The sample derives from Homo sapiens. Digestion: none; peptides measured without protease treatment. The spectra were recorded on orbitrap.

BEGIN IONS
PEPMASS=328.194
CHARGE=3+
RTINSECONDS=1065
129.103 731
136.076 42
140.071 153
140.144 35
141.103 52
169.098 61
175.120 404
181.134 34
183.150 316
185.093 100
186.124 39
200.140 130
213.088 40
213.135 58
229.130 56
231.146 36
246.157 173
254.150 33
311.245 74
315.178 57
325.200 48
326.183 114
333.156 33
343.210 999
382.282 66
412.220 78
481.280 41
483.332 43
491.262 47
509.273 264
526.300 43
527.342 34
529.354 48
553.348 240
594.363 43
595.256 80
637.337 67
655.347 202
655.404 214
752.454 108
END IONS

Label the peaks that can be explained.
175.120 y1, 246.157 y2, 343.210 y3, 553.348 y5, 229.130 y2-NH3, 325.200 y3-H2O, 326.183 y3-NH3, 213.088 b2-H2O, 412.220 b4-H2O, 509.273 b5-H2O, 141.103 PA-CO internal, 169.098 PA internal, 200.140 AK internal

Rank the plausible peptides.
{"ETAKPIPAR": "secure"}

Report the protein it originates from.
Rab3 GTPase-activating protein catalytic subunit (RAB3GAP1, Q15042), residues 741 to 749.